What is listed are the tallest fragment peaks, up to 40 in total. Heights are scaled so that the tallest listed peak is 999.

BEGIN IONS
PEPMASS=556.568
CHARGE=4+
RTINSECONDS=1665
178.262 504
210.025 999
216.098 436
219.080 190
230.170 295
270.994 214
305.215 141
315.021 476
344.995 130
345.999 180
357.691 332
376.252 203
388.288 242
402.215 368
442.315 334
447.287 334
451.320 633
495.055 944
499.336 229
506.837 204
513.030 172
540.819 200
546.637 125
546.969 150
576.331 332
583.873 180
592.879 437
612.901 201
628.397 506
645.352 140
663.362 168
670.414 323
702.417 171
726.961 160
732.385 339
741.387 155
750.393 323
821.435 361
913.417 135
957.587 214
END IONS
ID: [TMTpro]-AAESSAM[Oxidation]AATEK[TMTpro]K[TMTpro] (near certain, 99%)
Modifications: a TMTpro tag on the N-terminus, oxidation on M7, a TMTpro tag on K12 and a TMTpro tag on K13 | Monoisotopic mass: 2222.2398 Da | Cleavages seen: 11 of 12 | Taxon: Mus musculus | Stretches of unproven order: A9-T10
Annotated peaks: y1 451.320 | y2 2+ 442.315 | y3 2+ 506.837 | y5 2+ 592.879 | y6 2+ 628.397 | b1 376.252 | b2 447.287 | b3 576.331 | b4 663.362 | b5 750.393 | b6 821.435 | y5-H2O 2+ 583.873 | b4-H2O 645.352 | b5-H2O 732.385 | cleaved tag 305.215

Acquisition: Source species: Mus musculus. The sample: material: heart. The enzyme used for digestion was trypsin. Instrument used: Orbitrap Fusion Lumos. Fragmentation used: HCD.